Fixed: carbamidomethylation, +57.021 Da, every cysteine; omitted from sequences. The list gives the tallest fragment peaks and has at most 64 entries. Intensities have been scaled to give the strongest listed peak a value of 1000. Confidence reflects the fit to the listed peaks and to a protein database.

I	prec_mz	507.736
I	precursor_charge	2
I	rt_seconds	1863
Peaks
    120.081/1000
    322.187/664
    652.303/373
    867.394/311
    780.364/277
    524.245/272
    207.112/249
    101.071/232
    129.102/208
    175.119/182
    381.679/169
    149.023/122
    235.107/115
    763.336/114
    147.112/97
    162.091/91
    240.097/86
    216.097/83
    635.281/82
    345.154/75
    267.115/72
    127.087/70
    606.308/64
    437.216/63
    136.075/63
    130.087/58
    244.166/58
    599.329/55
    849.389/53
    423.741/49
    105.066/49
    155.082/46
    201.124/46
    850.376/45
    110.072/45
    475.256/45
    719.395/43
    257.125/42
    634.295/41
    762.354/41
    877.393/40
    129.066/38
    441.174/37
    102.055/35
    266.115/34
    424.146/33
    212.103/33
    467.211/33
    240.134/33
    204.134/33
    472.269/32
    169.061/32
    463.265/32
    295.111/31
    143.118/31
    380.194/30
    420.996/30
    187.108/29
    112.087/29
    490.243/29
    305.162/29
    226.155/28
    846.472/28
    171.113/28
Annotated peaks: [(101.071, "immonium Q"), (112.087, "immonium R-NH3"), (120.081, "immonium F"), (175.119, "y(1)+"), (207.112, "a(2)+"), (216.097, "internal SQ"), (235.107, "b(2)+"), (257.125, "internal QQ"), (305.162, "y(2)-NH3+"), (322.187, "y(2)+"), (345.154, "b(3)-H2O+"), (381.679, "y(6)-H2O++"), (437.216, "y(3)+"), (524.245, "y(4)+"), (634.295, "y(5)-H2O+"), (635.281, "y(5)-NH3+"), (652.303, "y(5)+"), (762.354, "y(6)-H2O+"), (763.336, "y(6)-NH3+"), (780.364, "y(6)+"), (849.389, "y(7)-H2O+"), (867.394, "y(7)+")]
Peptide: FSQQSDFR (99%)
Mods: none
Formula: C44H63N13O15
Theoretical neutral mass: 1013.4567 Da
Intensity explained: 68%
Backbone bonds with an ion: 7 of 7
Protein match: Putative protein TIC 214 N-terminal part (TIC214, P12221)
Position in protein: 632-639
Protein's organism: Marchantia polymorpha
Precursor neutral mass: 1013.457 Da

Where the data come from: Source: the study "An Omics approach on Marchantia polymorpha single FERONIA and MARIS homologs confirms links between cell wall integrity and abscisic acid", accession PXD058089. Species: Marchantia polymorpha. Digestion protease: trypsin. The measurements used Q Exactive Plus as the mass spectrometer and HCD for fragmentation.